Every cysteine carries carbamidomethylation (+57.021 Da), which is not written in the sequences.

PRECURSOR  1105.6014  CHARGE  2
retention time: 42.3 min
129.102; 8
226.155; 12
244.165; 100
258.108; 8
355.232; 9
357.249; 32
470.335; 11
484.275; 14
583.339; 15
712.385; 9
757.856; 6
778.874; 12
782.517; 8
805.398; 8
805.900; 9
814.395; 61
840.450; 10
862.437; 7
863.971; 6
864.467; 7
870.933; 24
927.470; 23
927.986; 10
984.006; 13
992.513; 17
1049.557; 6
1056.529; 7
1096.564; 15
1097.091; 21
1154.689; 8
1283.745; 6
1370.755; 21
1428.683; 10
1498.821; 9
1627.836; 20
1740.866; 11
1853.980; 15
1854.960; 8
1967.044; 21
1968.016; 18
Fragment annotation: [(244.165, "y2"), (814.395, "b14++"), (357.249, "y3"), (870.933, "b15++"), (927.470, "b8"), (1097.091, "precursor-NH3++"), (1370.755, "y12"), (1967.044, "b17"), (1627.836, "y14"), (992.513, "y17++"), (1853.980, "b16"), (583.339, "b5"), (484.275, "b4"), (984.006, "b17++"), (226.155, "y2-H2O"), (778.874, "b13++"), (1740.866, "b15"), (470.335, "y4"), (1428.683, "b12"), (840.450, "b7"), (805.900, "b14-H2O++ M+1"), (355.232, "b3"), (712.385, "b6"), (1498.821, "y13"), (782.517, "y7"), (805.398, "b14-H2O++"), (1154.689, "y10"), (129.102, "y1-H2O"), (258.108, "internal QE"), (864.467, "y15++ M+1"), (1056.529, "b9"), (862.437, "b15-NH3++"), (1283.745, "y11"), (863.971, "y15++")]
Peptide candidates:
- LLQEVEQSEKEDQALLLPK 99%
Molecular formula: C97H164N24O34; Calculated mass: 2209.1842 Da; Explained intensity: 90%; Neutral mass: 2209.188 Da; Residues the ladder does not order: K10-D12, P18-K19

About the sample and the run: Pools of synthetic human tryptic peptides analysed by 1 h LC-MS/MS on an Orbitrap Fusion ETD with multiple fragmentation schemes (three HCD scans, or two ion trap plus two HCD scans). Acquired with HCD fragmentation. The peptides are synthetic standards.